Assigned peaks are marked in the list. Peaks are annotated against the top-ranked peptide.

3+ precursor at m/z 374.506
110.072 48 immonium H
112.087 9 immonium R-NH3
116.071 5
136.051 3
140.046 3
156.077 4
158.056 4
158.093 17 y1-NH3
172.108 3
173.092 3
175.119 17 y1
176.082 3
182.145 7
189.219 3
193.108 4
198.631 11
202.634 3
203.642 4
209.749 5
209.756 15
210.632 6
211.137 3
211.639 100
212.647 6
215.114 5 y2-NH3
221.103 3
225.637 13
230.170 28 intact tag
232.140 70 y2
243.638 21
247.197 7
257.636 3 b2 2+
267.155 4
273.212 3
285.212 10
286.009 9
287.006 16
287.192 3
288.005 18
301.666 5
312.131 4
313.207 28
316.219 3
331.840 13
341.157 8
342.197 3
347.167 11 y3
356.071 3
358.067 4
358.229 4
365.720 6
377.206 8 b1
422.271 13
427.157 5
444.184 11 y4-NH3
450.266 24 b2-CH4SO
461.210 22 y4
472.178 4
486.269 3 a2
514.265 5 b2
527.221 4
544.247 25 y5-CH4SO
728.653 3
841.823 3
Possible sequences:
1. (+229.16)-M(+15.99)HM(+15.99)NDGR (prob. 99%)
Mods: a TMT 6/10/11-plex tag on the N-terminus, oxidation on M1 and oxidation on M3
Molecular formula: C40[13C]4H73N14[15N]O15S2
Monoisotopic mass: 1120.4957 Da
Bond coverage: 6 of 6
Protein: UDP-glucuronic acid decarboxylase 1 (UXS1, Q8NBZ7)
Species: Homo sapiens
Stretches of unproven order: none

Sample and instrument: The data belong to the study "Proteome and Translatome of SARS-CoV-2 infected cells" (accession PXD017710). The sample originates from Homo sapiens. Recorded for this sample: run type: fraction series; material: cells; fraction: 3. enzyme=trypsin. Data were collected with HCD fragmentation on Q Exactive HF.